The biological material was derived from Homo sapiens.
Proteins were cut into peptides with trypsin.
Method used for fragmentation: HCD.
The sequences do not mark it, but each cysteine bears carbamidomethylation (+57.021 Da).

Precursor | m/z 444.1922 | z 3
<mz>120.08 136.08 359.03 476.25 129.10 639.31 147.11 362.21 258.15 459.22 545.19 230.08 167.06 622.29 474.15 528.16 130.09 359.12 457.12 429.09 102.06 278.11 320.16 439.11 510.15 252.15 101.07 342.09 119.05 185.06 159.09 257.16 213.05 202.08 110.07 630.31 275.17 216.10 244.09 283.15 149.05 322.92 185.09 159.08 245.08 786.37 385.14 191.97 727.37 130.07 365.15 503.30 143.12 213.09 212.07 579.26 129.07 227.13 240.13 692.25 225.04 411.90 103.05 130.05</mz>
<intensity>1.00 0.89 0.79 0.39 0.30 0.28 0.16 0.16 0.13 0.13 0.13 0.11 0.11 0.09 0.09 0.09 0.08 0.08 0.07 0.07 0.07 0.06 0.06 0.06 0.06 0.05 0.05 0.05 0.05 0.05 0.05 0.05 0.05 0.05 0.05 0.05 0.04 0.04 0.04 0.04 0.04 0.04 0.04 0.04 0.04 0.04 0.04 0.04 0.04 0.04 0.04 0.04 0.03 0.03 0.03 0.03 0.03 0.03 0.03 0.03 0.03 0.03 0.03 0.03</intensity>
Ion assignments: imm F (120.08) | imm Y (136.08) | y4 (476.25) | y1-H2O (129.10) | y5 (639.31) | y1 (147.11) | y3 (362.21) | y2-NH3 (258.15) | y4-NH3 (459.22) | b5 (545.19) | b2 (230.08) | y5-NH3 (622.29) | b4 (474.15) | b5-NH3 (528.16) | y1-NH3 (130.09) | b3 (359.12) | b4-NH3 (457.12) | imm E (102.06) | internal-YN (278.11) | y5++ (320.16) | imm Q (101.07) | b3-NH3 (342.09) | y2-H2O (257.16) | b2-NH3 (213.05) | a2 (202.08) | y2 (275.17) | internal-SQ (216.10) | internal-NE (244.09) | internal-ED (245.08) | y6 (786.37) | internal-YNS (365.15) | b2-H2O (212.07) | b6 (692.25)
Top hit: DNEDAFYNSQK (99%)
Chemical formula: C56H79N15O23
Monoisotopic mass: 1329.5473 Da
Precursor error: +5.6 ppm
Intensity explained: 70%
Protein match: TBC1 domain family member 4 (TBC1D4, O60343)
Residues: 191-201
Measured neutral mass: 1329.555 Da
Order taken from the database: D1-N2